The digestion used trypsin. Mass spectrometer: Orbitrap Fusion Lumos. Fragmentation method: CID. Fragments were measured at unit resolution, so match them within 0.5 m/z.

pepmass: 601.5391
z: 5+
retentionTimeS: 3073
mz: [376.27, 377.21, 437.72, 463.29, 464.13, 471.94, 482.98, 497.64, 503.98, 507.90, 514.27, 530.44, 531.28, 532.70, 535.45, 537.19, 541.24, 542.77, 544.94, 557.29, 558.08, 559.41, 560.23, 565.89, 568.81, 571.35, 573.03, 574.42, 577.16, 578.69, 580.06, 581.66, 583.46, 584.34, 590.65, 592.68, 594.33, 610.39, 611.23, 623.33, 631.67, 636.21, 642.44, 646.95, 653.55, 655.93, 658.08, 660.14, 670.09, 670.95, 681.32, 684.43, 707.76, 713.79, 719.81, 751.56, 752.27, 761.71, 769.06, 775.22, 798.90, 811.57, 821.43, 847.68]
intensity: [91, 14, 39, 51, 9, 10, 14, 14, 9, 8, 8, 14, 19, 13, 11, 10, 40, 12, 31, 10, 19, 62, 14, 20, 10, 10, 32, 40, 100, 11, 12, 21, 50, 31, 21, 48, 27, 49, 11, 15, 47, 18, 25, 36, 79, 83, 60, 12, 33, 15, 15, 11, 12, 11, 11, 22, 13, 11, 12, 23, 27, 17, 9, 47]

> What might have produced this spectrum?
[TMT6plex]-GIHSAIDASQTPDVVFASILAAFSK[TMT6plex], 99%

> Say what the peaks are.
376.27 is y1; 463.29 is y2; 610.39 is y3; 681.32 is y4; 752.27 is y5; 847.68 is y14++; 537.19 is b3; 541.24 is b9++; 655.93 is b11++; 811.57 is b14++; 377.21 is y1 isotope; 464.13 is y2 isotope; 611.23 is y3 isotope

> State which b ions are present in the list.
b3, b9, b11 and b14.

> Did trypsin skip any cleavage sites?
None present.